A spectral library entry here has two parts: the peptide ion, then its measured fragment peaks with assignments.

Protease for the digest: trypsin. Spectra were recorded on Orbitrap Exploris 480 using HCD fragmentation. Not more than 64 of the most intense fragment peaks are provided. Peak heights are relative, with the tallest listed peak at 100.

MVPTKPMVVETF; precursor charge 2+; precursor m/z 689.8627
- 101.071, 6.2
- 102.055, 9.8 = immonium E
- 104.053, 12.2 = immonium M
- 110.072, 7.6
- 115.087, 5.7
- 120.081, 34.5 = immonium F
- 129.103, 31.4
- 133.043, 10.0
- 136.076, 8.2
- 158.101, 20.6
- 166.087, 35.0 = y1
- 175.120, 8.6
- 185.165, 13.2
- 199.108, 6.7 = int. PT
- 203.122, 100.0 = a2
- 213.088, 4.7
- 213.160, 6.6
- 226.119, 6.9
- 231.118, 28.5 = b2
- 249.124, 5.6 = y2-H2O
- 267.134, 49.4 = y2
- 327.204, 18.1 = int. PTK
- 328.165, 5.6 = b3
- 361.199, 17.0
- 378.163, 4.4 = y3-H2O
- 427.238, 5.6 = int. PMVV
- 428.701, 6.3
- 441.742, 8.7
- 483.261, 6.8 = b9-H2O²⁺
- 492.267, 11.7 = b9²⁺
- 550.286, 13.6
- 556.280, 6.8 = int. PMVVE
- 565.801, 11.9 = y10-H2O²⁺
- 574.806, 17.6 = y10²⁺
- 586.279, 5.8
- 654.366, 18.7 = b6
- 655.838, 5.8
- 656.348, 5.7
- 671.326, 6.4
- 719.864, 8.4
- 753.437, 22.1
- 755.426, 4.4
- 783.397, 9.1
- 785.411, 6.0 = b7
- 791.391, 6.5
- 805.397, 6.5
- 822.407, 10.1 = y7
- 828.894, 5.5
- 854.459, 4.6
- 862.404, 6.6
- 862.913, 8.9
- 879.416, 6.6
- 882.477, 29.0
- 884.468, 13.8 = b8
- 904.478, 5.2
- 920.452, 5.4
- 929.939, 16.1
- 965.521, 5.3 = b9-H2O
- 983.529, 18.1 = b9
- 984.519, 13.3
- 1019.498, 5.6
- 1112.590, 4.7 = b10
- 1130.603, 6.4 = y10-H2O
- 1148.606, 39.5 = y10
P(correct): 99%

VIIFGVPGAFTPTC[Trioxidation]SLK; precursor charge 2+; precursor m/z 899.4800
- 120.081, 12.7 = immonium F
- 129.102, 11.9 = y1-H2O
- 129.952, 4.2
- 130.065, 4.4
- 136.076, 3.9
- 147.113, 8.6 = y1
- 185.165, 14.8 = a2
- 201.123, 3.9 = int. SL
- 213.160, 34.0 = b2
- 216.098, 3.3
- 226.119, 3.8 = int. PGA
- 228.134, 3.5
- 260.197, 5.7 = y2
- 261.160, 4.9 = int. IF
- 267.207, 3.7
- 299.171, 4.0
- 304.166, 9.6 = int. FGV
- 318.181, 8.1 = int. IFG
- 326.244, 13.3 = b3
- 347.228, 5.8 = y3
- 369.250, 7.3
- 389.256, 9.6
- 403.238, 11.2
- 417.250, 22.6 = int. IFGV
- 431.264, 3.3 = int. IIFG
- 456.224, 4.9
- 471.296, 4.8
- 474.235, 9.9 = int. PGAFT
- 482.336, 4.1
- 488.323, 11.8
- 498.220, 6.3 = y4
- 502.342, 7.5 = a5
- 516.318, 31.5
- 530.335, 20.0 = b5
- 584.381, 4.3
- 599.276, 3.4 = y5
- 601.411, 7.0 = a6
- 629.405, 11.5 = b6
- 672.340, 4.1
- 678.332, 4.0
- 696.323, 77.7 = y6
- 715.382, 4.7
- 779.407, 5.5
- 797.370, 29.1 = y7
- 799.391, 3.7
- 805.933, 3.4
- 810.387, 3.9
- 815.429, 3.7
- 828.388, 5.7
- 881.451, 4.9
- 882.463, 6.1
- 890.463, 3.5 = precursor-H2O²⁺
- 891.471, 4.8
- 892.495, 3.7
- 944.449, 4.0 = y8
- 1015.486, 3.5 = y9
- 1061.561, 3.3
- 1072.506, 3.3 = y10
- 1087.580, 3.8
- 1091.580, 3.4
- 1151.541, 10.4 = y11-H2O
- 1169.552, 100.0 = y11
- 1472.719, 3.5 = y14
- 1473.751, 4.4
P(correct): 90%